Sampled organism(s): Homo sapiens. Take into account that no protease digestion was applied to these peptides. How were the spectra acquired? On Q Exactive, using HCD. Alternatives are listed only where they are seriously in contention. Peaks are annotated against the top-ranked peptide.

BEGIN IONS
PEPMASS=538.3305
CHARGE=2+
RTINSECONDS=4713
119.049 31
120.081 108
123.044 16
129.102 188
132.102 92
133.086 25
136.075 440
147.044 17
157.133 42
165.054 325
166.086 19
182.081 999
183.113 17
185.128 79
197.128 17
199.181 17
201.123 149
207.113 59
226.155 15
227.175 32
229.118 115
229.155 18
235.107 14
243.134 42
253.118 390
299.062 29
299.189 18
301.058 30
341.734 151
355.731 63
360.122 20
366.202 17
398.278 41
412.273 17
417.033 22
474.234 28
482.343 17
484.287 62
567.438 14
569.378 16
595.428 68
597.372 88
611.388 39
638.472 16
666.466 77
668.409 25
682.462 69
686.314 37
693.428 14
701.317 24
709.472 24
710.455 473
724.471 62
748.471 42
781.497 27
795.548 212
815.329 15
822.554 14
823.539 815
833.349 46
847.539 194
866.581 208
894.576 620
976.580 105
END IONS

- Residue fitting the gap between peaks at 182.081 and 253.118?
  The spacing of 71.037 matches alanine (A), whose residue mass is 71.037.

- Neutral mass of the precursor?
  The value is 1074.646 Da, the product of (m/z − 1.00728) and 2.

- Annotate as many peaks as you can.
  {"182.081": "y1", "253.118": "y2", "366.202": "y3", "748.471": "y6", "847.539": "y7", "976.580": "y8", "229.118": "b2", "484.287": "b4", "597.372": "b5", "299.189": "b5(2+)", "710.455": "b6", "355.731": "b6(2+)", "823.539": "b7", "412.273": "b7(2+)", "894.576": "b8", "235.107": "y2-H2O", "693.428": "b6-NH3", "201.123": "a2", "569.378": "a5", "682.462": "a6", "795.548": "a7", "866.581": "a8", "157.133": "int. LA-CO", "185.128": "int. LA", "199.181": "int. LL-CO", "227.175": "int. LL", "482.343": "int. VRLL", "136.075": "Y immonium"}

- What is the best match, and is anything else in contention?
  VEVRLLLAY
Match probability: 99%

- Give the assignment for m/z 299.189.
  m/z 299.189: b5(2+), the first 5 residues (VEVRL), charge 2+.

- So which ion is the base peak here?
  mz=182.081; ion=y1; description=the last residue (Y), charge 1+

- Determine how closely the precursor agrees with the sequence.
  Calculation gives m/z 538.3291, hence an error of +2.5 ppm.